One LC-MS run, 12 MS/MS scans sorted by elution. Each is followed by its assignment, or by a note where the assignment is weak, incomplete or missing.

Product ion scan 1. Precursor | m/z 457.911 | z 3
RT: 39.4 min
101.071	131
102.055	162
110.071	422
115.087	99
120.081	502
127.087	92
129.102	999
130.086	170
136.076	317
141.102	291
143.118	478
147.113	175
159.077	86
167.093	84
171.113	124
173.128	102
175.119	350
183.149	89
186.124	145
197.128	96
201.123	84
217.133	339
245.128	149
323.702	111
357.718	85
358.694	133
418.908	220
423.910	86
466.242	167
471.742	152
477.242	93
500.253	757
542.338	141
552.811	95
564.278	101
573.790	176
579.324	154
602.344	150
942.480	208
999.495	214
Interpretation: KPFPE[Carbamidomethyl]HLYQR
Match probability: 0.60
Other possibilities: KPFPEH[Carbamidomethyl]LYQR - 0.10
Matched peaks (top candidate):
101.071	131 = imm(Q)
102.055	162 = none
110.071	422 = imm(H)
115.087	99 = none
120.081	502 = imm(F)
127.087	92 = none
129.102	999 = none
130.086	170 = none
136.076	317 = imm(Y)
141.102	291 = none
143.118	478 = none
147.113	175 = none
159.077	86 = none
167.093	84 = none
171.113	124 = none
173.128	102 = none
175.119	350 = y1
183.149	89 = none
186.124	145 = none
197.128	96 = none
201.123	84 = none
217.133	339 = none
245.128	149 = none
323.702	111 = none
357.718	85 = none
358.694	133 = y5^2
418.908	220 = none
423.910	86 = none
466.242	167 = y3
471.742	152 = none
477.242	93 = none
500.253	757 = y7^2
542.338	141 = none
552.811	95 = none
564.278	101 = none
573.790	176 = y8^2
579.324	154 = y4
602.344	150 = none
942.480	208 = none
999.495	214 = y7

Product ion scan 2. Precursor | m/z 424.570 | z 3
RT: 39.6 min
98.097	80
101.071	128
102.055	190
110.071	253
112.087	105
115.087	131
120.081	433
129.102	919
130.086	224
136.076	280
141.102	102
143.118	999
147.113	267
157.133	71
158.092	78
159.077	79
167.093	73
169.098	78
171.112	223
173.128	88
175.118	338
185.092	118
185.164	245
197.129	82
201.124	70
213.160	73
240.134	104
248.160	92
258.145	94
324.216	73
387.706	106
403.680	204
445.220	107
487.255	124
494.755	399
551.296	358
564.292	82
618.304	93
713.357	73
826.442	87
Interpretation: GLLVDRPSE[Carbamidomethyl]TK
Match probability: 0.70
Matched peaks:
98.097	80 = none
101.071	128 = none
102.055	190 = none
110.071	253 = none
112.087	105 = imm(R-NH3)
115.087	131 = none
120.081	433 = none
129.102	919 = y1-H2O
130.086	224 = y1-NH3
136.076	280 = none
141.102	102 = none
143.118	999 = a2
147.113	267 = y1
157.133	71 = none
158.092	78 = none
159.077	79 = none
167.093	73 = none
169.098	78 = none
171.112	223 = b2
173.128	88 = none
175.118	338 = none
185.092	118 = none
185.164	245 = none
197.129	82 = none
201.124	70 = none
213.160	73 = none
240.134	104 = none
248.160	92 = y2
258.145	94 = none
324.216	73 = none
387.706	106 = y6^2
403.680	204 = none
445.220	107 = y7^2
487.255	124 = none
494.755	399 = y8^2
551.296	358 = y9^2
564.292	82 = none
618.304	93 = y5
713.357	73 = none
826.442	87 = none

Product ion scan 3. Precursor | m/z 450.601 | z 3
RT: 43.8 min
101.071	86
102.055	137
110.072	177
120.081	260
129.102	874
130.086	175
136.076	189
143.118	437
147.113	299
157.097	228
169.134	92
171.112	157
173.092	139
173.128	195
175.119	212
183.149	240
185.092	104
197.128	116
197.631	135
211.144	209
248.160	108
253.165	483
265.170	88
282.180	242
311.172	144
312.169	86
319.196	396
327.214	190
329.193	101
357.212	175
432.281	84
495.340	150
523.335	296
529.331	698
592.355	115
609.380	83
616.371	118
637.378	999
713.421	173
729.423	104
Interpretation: [Carbamidomethyl]-LRPVNPSPLATK
Match probability: 0.85
Monoisotopic mass: 1348.7827 Da
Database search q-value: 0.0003
From protein: FMR1 autosomal homolog 2 (Fxr2, A0A991EKZ2)
Matched peaks:
101.071	86 = none
102.055	137 = none
110.072	177 = none
120.081	260 = none
129.102	874 = y1-H2O
130.086	175 = y1-NH3
136.076	189 = none
143.118	437 = a1
147.113	299 = y1
157.097	228 = int(PS-CO)
169.134	92 = int(PV-CO)
171.112	157 = b1
173.092	139 = int(AT)
173.128	195 = none
175.119	212 = none
183.149	240 = int(PL-CO)
185.092	104 = int(PS)
197.128	116 = int(PV)
197.631	135 = none
211.144	209 = int(PL)
248.160	108 = y2
253.165	483 = b4-H2O^2
265.170	88 = y5^2
282.180	242 = int(PLA)
311.172	144 = int(PVN)
312.169	86 = none
319.196	396 = y3
327.214	190 = b2
329.193	101 = none
357.212	175 = y7^2
432.281	84 = y4
495.340	150 = a4
523.335	296 = b4
529.331	698 = y5
592.355	115 = none
609.380	83 = a5
616.371	118 = y6
637.378	999 = b5
713.421	173 = y7
729.423	104 = none

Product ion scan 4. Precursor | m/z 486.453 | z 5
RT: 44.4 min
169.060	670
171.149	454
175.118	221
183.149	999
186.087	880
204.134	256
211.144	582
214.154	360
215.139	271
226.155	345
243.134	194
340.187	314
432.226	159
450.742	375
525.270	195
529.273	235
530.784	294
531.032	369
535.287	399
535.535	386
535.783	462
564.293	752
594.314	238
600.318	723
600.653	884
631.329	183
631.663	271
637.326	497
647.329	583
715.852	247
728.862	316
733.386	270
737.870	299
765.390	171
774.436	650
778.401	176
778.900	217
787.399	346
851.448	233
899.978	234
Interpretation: GQPLEPKVYTM[Carbamidomethyl]GPPREELSSR
Match probability: 0.20
Other possibilities: GQPLEPK[Carbamidomethyl]VYTMGPPREELSSR - 0.10; GQPLE[Carbamidomethyl]PKVYTMGPPREELSSR - 0.10
Matched peaks (top candidate):
169.060	670 = b2-NH3
171.149	454 = none
175.118	221 = y1
183.149	999 = none
186.087	880 = b2
204.134	256 = none
211.144	582 = none
214.154	360 = none
215.139	271 = none
226.155	345 = none
243.134	194 = none
340.187	314 = int(PLE)
432.226	159 = none
450.742	375 = none
525.270	195 = b5
529.273	235 = none
530.784	294 = none
531.032	369 = none
535.287	399 = none
535.535	386 = none
535.783	462 = y9^2
564.293	752 = y10^2
594.314	238 = none
600.318	723 = none
600.653	884 = none
631.329	183 = none
631.663	271 = none
637.326	497 = none
647.329	583 = none
715.852	247 = none
728.862	316 = none
733.386	270 = b7-NH3
737.870	299 = none
765.390	171 = none
774.436	650 = none
778.401	176 = none
778.900	217 = none
787.399	346 = none
851.448	233 = none
899.978	234 = none

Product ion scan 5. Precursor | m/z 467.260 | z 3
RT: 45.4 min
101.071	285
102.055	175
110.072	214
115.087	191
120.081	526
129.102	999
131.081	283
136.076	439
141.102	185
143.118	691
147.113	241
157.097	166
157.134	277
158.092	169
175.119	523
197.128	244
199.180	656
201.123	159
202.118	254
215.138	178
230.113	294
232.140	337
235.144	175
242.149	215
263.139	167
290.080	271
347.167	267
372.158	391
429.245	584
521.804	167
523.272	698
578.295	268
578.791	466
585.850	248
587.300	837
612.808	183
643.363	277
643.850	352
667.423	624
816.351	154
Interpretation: LLQLVE[Carbamidomethyl]DRGSGR
Match probability: 0.20
Other possibilities: LLQLVED[Carbamidomethyl]RGSGR - 0.15
Matched peaks (top candidate):
101.071	285 = imm(Q)
102.055	175 = none
110.072	214 = none
115.087	191 = none
120.081	526 = none
129.102	999 = none
131.081	283 = none
136.076	439 = none
141.102	185 = none
143.118	691 = none
147.113	241 = none
157.097	166 = none
157.134	277 = none
158.092	169 = y1-NH3
175.119	523 = y1
197.128	244 = none
199.180	656 = a2
201.123	159 = none
202.118	254 = none
215.138	178 = none
230.113	294 = none
232.140	337 = y2
235.144	175 = none
242.149	215 = none
263.139	167 = none
290.080	271 = none
347.167	267 = none
372.158	391 = none
429.245	584 = none
521.804	167 = none
523.272	698 = y9^2
578.295	268 = y10-H2O^2
578.791	466 = y10-NH3^2
585.850	248 = none
587.300	837 = y10^2
612.808	183 = none
643.363	277 = none
643.850	352 = y11^2
667.423	624 = none
816.351	154 = y7-NH3

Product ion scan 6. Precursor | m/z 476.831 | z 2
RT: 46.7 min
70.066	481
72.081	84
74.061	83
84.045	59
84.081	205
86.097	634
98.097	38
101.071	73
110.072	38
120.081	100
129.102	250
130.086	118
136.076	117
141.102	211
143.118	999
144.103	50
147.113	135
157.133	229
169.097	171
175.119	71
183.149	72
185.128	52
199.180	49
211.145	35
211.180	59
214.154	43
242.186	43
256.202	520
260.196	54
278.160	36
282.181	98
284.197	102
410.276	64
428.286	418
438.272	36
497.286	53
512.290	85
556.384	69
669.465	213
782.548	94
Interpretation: [Carbamidomethyl]-LILKPAIK
Match probability: 0.90
Monoisotopic mass: 951.6481 Da
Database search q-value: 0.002
From protein: Microtubule-associated protein 2 (Map2, P20357)
Matched peaks:
70.066	481 = imm(P)
72.081	84 = none
74.061	83 = none
84.045	59 = none
84.081	205 = imm(K-NH3)
86.097	634 = imm(L/I)
98.097	38 = none
101.071	73 = none
110.072	38 = none
120.081	100 = none
129.102	250 = y1-H2O
130.086	118 = y1-NH3
136.076	117 = none
141.102	211 = int(PA-CO)
143.118	999 = a1
144.103	50 = none
147.113	135 = y1
157.133	229 = int(AI-CO)
169.097	171 = int(PA)
175.119	71 = none
183.149	72 = none
185.128	52 = int(AI)
199.180	49 = none
211.145	35 = none
211.180	59 = none
214.154	43 = none
242.186	43 = y2-H2O
256.202	520 = a2
260.196	54 = y2
278.160	36 = none
282.181	98 = int(PAI)
284.197	102 = b2
410.276	64 = y4-H2O
428.286	418 = y4
438.272	36 = none
497.286	53 = none
512.290	85 = none
556.384	69 = y5
669.465	213 = y6
782.548	94 = y7

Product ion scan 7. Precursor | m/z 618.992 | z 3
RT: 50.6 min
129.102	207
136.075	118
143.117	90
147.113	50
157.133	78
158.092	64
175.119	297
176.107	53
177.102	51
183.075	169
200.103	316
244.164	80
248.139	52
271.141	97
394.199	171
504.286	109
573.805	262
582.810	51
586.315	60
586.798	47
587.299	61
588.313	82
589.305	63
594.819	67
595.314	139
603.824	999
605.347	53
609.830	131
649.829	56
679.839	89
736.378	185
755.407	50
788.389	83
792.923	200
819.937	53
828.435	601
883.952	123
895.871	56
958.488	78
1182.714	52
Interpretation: AQALLERDGLAEE[Carbamidomethyl]VQR
Match probability: 0.65
Matched peaks:
129.102	207 = none
136.075	118 = none
143.117	90 = none
147.113	50 = none
157.133	78 = none
158.092	64 = y1-NH3
175.119	297 = y1
176.107	53 = none
177.102	51 = none
183.075	169 = b2-NH3
200.103	316 = b2
244.164	80 = none
248.139	52 = none
271.141	97 = b3
394.199	171 = none
504.286	109 = none
573.805	262 = none
582.810	51 = none
586.315	60 = none
586.798	47 = none
587.299	61 = none
588.313	82 = y4
589.305	63 = none
594.819	67 = none
595.314	139 = y15^3
603.824	999 = none
605.347	53 = none
609.830	131 = none
649.829	56 = none
679.839	89 = y11^2
736.378	185 = y12^2
755.407	50 = none
788.389	83 = y6
792.923	200 = y13^2
819.937	53 = y14-NH3^2
828.435	601 = y14^2
883.952	123 = y15-NH3^2
895.871	56 = none
958.488	78 = y8
1182.714	52 = none

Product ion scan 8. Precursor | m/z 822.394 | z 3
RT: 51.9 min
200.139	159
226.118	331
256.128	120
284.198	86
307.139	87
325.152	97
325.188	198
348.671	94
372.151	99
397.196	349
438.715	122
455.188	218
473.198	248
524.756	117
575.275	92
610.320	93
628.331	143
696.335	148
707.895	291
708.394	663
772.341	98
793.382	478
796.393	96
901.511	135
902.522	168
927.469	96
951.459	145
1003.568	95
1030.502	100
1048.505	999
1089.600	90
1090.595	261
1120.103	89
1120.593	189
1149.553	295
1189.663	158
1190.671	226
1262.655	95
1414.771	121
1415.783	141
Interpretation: [Carbamidomethyl]-SGTSTPTTPGSTAITPGTPPSYSSR
Match probability: 0.35
Matched peaks:
200.139	159 = none
226.118	331 = none
256.128	120 = int(TPG)
284.198	86 = none
307.139	87 = none
325.152	97 = none
325.188	198 = none
348.671	94 = y6^2
372.151	99 = b4-H2O
397.196	349 = y7^2
438.715	122 = y8-H2O^2
455.188	218 = none
473.198	248 = b5-H2O
524.756	117 = y10^2
575.275	92 = y11^2
610.320	93 = none
628.331	143 = none
696.335	148 = y6
707.895	291 = none
708.394	663 = none
772.341	98 = b8-H2O
793.382	478 = y7
796.393	96 = none
901.511	135 = none
902.522	168 = none
927.469	96 = none
951.459	145 = y9
1003.568	95 = none
1030.502	100 = y10-H2O
1048.505	999 = y10
1089.600	90 = none
1090.595	261 = none
1120.103	89 = none
1120.593	189 = none
1149.553	295 = y11
1189.663	158 = none
1190.671	226 = none
1262.655	95 = y12
1414.771	121 = none
1415.783	141 = none

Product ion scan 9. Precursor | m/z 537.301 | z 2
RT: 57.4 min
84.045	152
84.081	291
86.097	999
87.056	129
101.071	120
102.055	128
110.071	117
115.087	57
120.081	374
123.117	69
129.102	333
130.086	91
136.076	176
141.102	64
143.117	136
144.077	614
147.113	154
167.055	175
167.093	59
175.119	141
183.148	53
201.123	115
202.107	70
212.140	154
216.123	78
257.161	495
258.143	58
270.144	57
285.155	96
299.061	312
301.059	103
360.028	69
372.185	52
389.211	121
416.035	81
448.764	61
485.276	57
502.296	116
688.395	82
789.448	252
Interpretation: [Carbamidomethyl]-LNLSSNQLK
Match probability: 0.55
Other possibilities: TVGSNIQVQK - 0.15
Matched peaks (top candidate):
84.045	152 = imm(Q-NH3)
84.081	291 = imm(K-NH3)
86.097	999 = imm(L/I)
87.056	129 = imm(N)
101.071	120 = imm(Q)
102.055	128 = none
110.071	117 = none
115.087	57 = none
120.081	374 = none
123.117	69 = none
129.102	333 = y1-H2O
130.086	91 = y1-NH3
136.076	176 = none
141.102	64 = none
143.117	136 = a1
144.077	614 = none
147.113	154 = y1
167.055	175 = none
167.093	59 = none
175.119	141 = none
183.148	53 = none
201.123	115 = none
202.107	70 = none
212.140	154 = none
216.123	78 = none
257.161	495 = a2
258.143	58 = none
270.144	57 = none
285.155	96 = b2
299.061	312 = none
301.059	103 = none
360.028	69 = none
372.185	52 = none
389.211	121 = none
416.035	81 = none
448.764	61 = none
485.276	57 = b4
502.296	116 = y4
688.395	82 = none
789.448	252 = y7

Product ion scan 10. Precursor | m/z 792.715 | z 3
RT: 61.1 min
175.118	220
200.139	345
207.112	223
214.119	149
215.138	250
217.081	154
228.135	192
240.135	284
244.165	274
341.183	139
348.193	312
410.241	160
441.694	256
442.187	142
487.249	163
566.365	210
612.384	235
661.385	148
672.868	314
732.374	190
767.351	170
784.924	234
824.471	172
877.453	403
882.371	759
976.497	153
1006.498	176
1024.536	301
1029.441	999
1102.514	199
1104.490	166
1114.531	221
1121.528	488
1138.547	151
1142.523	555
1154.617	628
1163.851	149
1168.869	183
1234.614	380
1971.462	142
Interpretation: [Carbamidomethyl]-FRYQDDFLLDESEC[Carbamidomethyl]RVVK
Match probability: 0.25
Other possibilities: FRYQD[Carbamidomethyl]DFLLDESEC[Carbamidomethyl]RVVK - 0.05
Matched peaks (top candidate):
175.118	220 = none
200.139	345 = none
207.112	223 = none
214.119	149 = none
215.138	250 = none
217.081	154 = int(ES)
228.135	192 = none
240.135	284 = none
244.165	274 = none
341.183	139 = none
348.193	312 = none
410.241	160 = none
441.694	256 = b6^2
442.187	142 = none
487.249	163 = none
566.365	210 = none
612.384	235 = none
661.385	148 = y5
672.868	314 = none
732.374	190 = none
767.351	170 = b5
784.924	234 = none
824.471	172 = none
877.453	403 = y7
882.371	759 = b6
976.497	153 = none
1006.498	176 = y8
1024.536	301 = none
1029.441	999 = b7
1102.514	199 = none
1104.490	166 = y9-NH3
1114.531	221 = a8
1121.528	488 = y9
1138.547	151 = none
1142.523	555 = b8
1154.617	628 = none
1163.851	149 = none
1168.869	183 = none
1234.614	380 = y10
1971.462	142 = none

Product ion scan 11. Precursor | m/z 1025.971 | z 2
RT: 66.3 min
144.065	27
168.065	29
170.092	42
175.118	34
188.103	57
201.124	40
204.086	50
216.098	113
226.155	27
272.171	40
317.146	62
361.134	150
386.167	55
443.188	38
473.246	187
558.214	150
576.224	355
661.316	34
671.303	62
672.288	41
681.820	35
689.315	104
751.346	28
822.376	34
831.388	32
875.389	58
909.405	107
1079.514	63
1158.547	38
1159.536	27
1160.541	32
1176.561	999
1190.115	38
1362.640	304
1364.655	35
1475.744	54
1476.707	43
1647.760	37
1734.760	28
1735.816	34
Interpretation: [Carbamidomethyl]-SATSGDIWPGLSAYDNSPR
Match probability: 0.65
Matched peaks:
144.065	27 = none
168.065	29 = none
170.092	42 = none
175.118	34 = y1
188.103	57 = a2
201.124	40 = int(LS)
204.086	50 = none
216.098	113 = b2
226.155	27 = none
272.171	40 = y2
317.146	62 = b3
361.134	150 = int(TSGD)
386.167	55 = b4-H2O
443.188	38 = b5-H2O
473.246	187 = y4
558.214	150 = b6-H2O
576.224	355 = b6
661.316	34 = a7
671.303	62 = b7-H2O
672.288	41 = none
681.820	35 = y12^2
689.315	104 = b7
751.346	28 = y6
822.376	34 = y7
831.388	32 = none
875.389	58 = b8
909.405	107 = y8
1079.514	63 = y10
1158.547	38 = y11-H2O
1159.536	27 = y11-NH3
1160.541	32 = y11-NH3 isotope
1176.561	999 = y11
1190.115	38 = none
1362.640	304 = y12
1364.655	35 = none
1475.744	54 = y13
1476.707	43 = none
1647.760	37 = y15
1734.760	28 = none
1735.816	34 = none

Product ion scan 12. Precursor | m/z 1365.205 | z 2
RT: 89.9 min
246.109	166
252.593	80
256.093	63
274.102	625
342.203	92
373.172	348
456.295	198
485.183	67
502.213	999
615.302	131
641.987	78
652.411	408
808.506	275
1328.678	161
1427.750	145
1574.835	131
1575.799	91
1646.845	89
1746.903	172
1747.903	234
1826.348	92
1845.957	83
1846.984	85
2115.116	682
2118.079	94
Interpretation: [Carbamidomethyl]-SEVEIPATVTAFVFEEDGVPVPALR
Match probability: 0.65
Other possibilities: SE[Carbamidomethyl]VEIPATVTAFVFEEDGVPVPALR - 0.10
Matched peaks (top candidate):
246.109	166 = a2
252.593	80 = none
256.093	63 = b2-H2O
274.102	625 = b2
342.203	92 = int(VEI)
373.172	348 = b3
456.295	198 = y4
485.183	67 = none
502.213	999 = b4
615.302	131 = b5
641.987	78 = none
652.411	408 = y6
808.506	275 = y8
1328.678	161 = y12
1427.750	145 = y13
1574.835	131 = y14
1575.799	91 = none
1646.845	89 = none
1746.903	172 = y16
1747.903	234 = y16 isotope
1826.348	92 = none
1845.957	83 = y17
1846.984	85 = none
2115.116	682 = y20
2118.079	94 = none

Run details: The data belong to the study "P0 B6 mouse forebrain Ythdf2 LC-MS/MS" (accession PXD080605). Sample source (organism): Mus musculus. The study identifies proteins that interact with the m6A reader Ythdf2 in newborn (P0) mouse forebrain, and asks how m6A loss changes these interactions. Forebrain lysates from Mettl14 Nestin-Cre conditional knockout and wild-type mice were immunoprecipitated with an anti-Ythdf2 antibody or with control IgG, and the bound proteins were analysed by LC-MS/MS. The enzyme used for digestion was trypsin. Acquisition details: instrument Q Exactive Plus, fragmentation HCD.